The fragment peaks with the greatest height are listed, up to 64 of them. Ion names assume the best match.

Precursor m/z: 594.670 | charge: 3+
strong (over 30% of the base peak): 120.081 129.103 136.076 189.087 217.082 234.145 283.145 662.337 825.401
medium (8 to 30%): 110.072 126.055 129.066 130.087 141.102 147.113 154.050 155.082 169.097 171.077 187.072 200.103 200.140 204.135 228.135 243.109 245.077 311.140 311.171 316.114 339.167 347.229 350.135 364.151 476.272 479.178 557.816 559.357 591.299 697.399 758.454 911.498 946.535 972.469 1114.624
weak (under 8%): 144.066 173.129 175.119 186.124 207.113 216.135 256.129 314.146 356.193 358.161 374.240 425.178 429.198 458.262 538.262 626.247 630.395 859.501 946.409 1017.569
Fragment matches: 147.113 = y1+ +K; 204.135 = y2+ +G; 374.240 = y4+ +AV; 559.357 = y5+ +K(cam); 630.395 = y6+ +A; 758.454 = y8+ +GA; 859.501 = y9+ +T; 946.535 = y10+ +S; 1017.569 = y11+ +A; 1114.624 = y12+ +P; 557.816 = y12++; 129.066 = b2+ +GA; 200.103 = b3+ +A; 129.103 = y1-H2O+; 130.087 = y1-NH3+; 186.124 = y2-H2O+; 425.178 = b5-NH3+; 538.262 = b6-NH3+
Sequence: GAAQNIIPASTGAAK(cam)AVGK
Estimated probability: 75%
Other possibilities: something else (25%)
Neutral mass: 1780.988 Da

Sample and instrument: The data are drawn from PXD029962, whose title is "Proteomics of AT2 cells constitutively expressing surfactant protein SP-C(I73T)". In terms of species, the sample is from Mus musculus. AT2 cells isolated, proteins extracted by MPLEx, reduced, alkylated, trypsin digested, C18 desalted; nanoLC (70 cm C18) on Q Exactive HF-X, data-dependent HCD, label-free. Conditions of this sample: strain: C57BL/6J; material: isolated lung alveolar type 2 cells; genotype: wild type (WT/CreERT). Enzyme used for proteolysis: trypsin. Precursor fragmentation: HCD.